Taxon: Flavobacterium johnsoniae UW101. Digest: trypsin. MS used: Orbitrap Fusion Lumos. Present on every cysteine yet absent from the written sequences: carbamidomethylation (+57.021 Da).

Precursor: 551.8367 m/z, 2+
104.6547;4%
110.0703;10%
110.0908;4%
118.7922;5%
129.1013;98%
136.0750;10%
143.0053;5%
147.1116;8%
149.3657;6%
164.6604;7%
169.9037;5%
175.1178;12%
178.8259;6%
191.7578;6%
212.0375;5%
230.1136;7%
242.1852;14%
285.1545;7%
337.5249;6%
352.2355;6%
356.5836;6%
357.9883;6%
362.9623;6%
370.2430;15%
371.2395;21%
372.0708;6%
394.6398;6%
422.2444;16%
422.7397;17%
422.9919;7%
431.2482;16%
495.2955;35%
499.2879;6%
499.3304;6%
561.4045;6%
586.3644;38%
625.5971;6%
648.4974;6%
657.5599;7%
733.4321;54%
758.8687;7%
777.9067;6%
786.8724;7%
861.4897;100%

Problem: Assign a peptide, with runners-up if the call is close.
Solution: IKQFSKPVR
Confidence in the match: very high, 99%

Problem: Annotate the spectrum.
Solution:
y1 175.1178
y3 371.2395
y4 499.3304
y5 586.3644
y6 733.4321
y7 861.4897
y7²⁺ 431.2482
y8²⁺ 495.2955
b2 242.1852
b3 370.2430
y7-H2O²⁺ 422.2444
y7-NH3²⁺ 422.7397
b3-H2O 352.2355

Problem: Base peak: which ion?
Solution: The peak at m/z 861.4897 is assigned to y7, which represents the last 7 residues (QFSKPVR), charge 1+.

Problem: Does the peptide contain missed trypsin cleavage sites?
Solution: Missed sites: 1, after K2.